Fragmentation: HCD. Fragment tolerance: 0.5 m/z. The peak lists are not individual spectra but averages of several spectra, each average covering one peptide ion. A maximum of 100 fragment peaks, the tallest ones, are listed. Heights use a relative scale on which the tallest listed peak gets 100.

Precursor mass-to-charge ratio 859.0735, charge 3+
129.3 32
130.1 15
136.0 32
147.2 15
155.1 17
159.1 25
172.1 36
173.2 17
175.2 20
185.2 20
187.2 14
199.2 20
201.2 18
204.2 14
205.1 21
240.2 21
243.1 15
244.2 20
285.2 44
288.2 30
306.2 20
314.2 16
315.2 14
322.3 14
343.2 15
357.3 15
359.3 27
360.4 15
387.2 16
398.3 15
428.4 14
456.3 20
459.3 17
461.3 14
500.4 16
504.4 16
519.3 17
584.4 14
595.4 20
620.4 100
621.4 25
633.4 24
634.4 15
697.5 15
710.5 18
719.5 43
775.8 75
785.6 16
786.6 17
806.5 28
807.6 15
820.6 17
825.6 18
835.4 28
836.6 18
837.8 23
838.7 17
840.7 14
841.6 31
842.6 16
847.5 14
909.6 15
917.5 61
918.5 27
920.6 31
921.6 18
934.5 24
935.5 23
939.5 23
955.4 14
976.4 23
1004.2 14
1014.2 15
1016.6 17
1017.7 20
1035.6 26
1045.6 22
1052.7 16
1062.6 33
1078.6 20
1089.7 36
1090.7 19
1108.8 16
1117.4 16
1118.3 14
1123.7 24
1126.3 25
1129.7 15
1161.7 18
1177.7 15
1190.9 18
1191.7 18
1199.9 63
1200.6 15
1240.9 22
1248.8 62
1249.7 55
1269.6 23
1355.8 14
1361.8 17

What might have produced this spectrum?
GNIIWSDDPSELSVQVSDSSHFR - confident

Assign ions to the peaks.
175.2 = y(1) +R, 322.3 = y(2) +F, 459.3 = y(3) +H, 633.4 = y(5) +SS, 835.4 = y(7) +SD, 934.5 = y(8) +V, 1062.6 = y(9) +Q, 1161.7 = y(10) +V, 1248.8 = y(11) +S, 1361.8 = y(12) +L, 1089.7 = y(19)++, 172.1 = b(2) +GN, 285.2 = b(3) +I, 398.3 = b(4) +I, 584.4 = b(5) +W, 917.5 = y(8)-NH3, 155.1 = b(2)-NH3, 159.1 = imm W, 836.6 = y(7) M+1, 918.5 = y(8)-NH3 M+1, 1249.7 = y(11) M+1

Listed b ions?
b2, b3, b4 and b5.

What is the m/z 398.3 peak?
The identity of the m/z 398.3 peak is b(4): the first 4 residues (GNII), charge 1+.

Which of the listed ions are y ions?
y1, y2, y3, y5, y7, y8, y9, y10, y11, y12 and y19.